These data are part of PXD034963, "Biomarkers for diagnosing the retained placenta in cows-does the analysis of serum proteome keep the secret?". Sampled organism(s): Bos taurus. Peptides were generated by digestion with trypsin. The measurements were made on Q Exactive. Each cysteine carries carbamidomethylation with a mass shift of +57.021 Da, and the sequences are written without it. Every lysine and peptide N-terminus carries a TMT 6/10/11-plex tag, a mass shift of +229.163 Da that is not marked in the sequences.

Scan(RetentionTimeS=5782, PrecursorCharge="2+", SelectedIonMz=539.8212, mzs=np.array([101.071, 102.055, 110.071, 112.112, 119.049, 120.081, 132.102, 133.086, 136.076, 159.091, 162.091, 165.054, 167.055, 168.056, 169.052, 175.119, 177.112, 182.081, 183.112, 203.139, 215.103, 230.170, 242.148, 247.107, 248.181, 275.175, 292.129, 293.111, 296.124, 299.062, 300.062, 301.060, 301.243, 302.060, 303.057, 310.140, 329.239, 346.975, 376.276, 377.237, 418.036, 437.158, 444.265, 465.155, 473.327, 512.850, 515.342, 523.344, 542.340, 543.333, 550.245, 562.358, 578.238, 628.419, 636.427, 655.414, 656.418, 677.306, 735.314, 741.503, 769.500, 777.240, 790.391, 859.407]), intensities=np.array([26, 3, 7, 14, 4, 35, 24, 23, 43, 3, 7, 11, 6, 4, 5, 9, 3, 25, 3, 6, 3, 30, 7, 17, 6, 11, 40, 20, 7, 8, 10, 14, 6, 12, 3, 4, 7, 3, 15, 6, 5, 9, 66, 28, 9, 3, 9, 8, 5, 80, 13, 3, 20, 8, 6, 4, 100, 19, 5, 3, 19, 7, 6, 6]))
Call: VDVLIQY
Match probability: 0.98
Alternative assignments: n/a
Modifications: only the fixed ones | Theoretical neutral mass: 1077.6273 Da | Explained intensity: 53% | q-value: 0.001 | From protein: Apolipoprotein B (APOB, E1BNR0) | Position in protein: 3786-3792 | Organism: Bos taurus | Measured neutral mass: 1077.628 Da
Explained peaks:
101.071 → imm. Q
136.076 → imm. Y
182.081 → y1
215.103 → int DV
230.170 → tag ion
242.148 → int IQ
292.129 → y2-H2O
293.111 → y2-NH3
301.243 → a1
310.140 → y2
329.239 → b1
444.265 → b2
515.342 → a3
543.333 → b3
628.419 → a4
656.418 → b4
741.503 → a5
769.500 → b5